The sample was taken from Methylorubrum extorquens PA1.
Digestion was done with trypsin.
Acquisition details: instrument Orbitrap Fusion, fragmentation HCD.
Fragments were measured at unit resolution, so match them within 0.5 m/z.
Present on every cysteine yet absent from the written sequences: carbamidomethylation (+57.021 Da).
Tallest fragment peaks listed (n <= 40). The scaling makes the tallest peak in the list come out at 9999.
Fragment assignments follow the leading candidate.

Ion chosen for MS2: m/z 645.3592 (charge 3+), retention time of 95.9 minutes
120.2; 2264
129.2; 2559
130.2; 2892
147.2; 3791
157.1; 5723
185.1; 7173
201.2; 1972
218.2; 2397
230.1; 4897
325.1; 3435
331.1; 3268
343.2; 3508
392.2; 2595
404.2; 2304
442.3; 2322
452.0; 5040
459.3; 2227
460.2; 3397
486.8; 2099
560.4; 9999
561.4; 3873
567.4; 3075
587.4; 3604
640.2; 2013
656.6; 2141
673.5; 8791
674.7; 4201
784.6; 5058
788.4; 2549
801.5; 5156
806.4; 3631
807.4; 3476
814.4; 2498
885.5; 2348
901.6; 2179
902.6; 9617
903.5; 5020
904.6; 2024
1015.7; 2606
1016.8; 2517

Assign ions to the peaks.
y1 +K = 147.2; y2 +A = 218.2; y3 +L = 331.1; y4 +Q = 459.3; y5 +T = 560.4; y6 +I = 673.5; y7 +Q = 801.5; y8 +T = 902.6; y8²⁺ = 452.0; y9 +L = 1015.7; b2 +LA = 185.1; b4 +EQ = 442.3; b7 +YNS = 806.4; b8²⁺ +L = 460.2; b10²⁺ +LT = 567.4; y1-H2O = 129.2; y1-NH3 = 130.2; y2-NH3 = 201.2; b7-H2O = 788.4; a2 = 157.1; y12-H2O²⁺ or y6-NH3 = 656.6; b16-H2O²⁺ or y8-NH3 = 885.5; y5 iso1 = 561.4; y6 iso1 = 674.7; y8 iso1 = 903.5

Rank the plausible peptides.
  LAEQYNSLLTQITQLAK, 0.99

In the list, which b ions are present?
b2, b4, b7, b8 and b10.

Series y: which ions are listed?
y1, y2, y3, y4, y5, y6, y7, y8 and y9.